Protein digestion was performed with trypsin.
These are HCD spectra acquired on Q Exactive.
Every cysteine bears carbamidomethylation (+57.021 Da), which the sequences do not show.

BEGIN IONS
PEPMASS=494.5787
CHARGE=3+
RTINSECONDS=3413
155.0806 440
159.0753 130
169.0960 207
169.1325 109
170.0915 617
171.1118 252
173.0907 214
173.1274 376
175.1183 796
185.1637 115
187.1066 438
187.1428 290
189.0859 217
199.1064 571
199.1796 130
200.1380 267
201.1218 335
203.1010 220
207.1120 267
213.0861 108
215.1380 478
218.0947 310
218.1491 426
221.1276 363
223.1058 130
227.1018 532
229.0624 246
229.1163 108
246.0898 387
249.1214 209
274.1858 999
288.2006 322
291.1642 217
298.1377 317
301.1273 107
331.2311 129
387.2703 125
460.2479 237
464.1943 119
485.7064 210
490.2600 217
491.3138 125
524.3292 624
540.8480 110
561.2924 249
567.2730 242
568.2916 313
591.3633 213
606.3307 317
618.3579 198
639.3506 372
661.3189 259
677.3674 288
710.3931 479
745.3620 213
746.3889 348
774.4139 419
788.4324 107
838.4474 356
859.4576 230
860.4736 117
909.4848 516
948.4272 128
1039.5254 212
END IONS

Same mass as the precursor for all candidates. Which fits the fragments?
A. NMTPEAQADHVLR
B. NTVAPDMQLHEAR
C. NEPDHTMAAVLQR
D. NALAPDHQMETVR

A. Matching b and y ions: 10 for A, 1 for B, 2 for C and 2 for D.

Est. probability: 99%
Ions assigned: 175.1183 y1, 218.0947 a2, 229.0624 b2-NH3, 246.0898 b2, 288.2006 y2, 298.1377 internal PEA, 387.2703 y3, 524.3292 y4, 568.2916 y10²⁺, 639.3506 y5, 710.3931 y6, 838.4474 y7, 909.4848 y8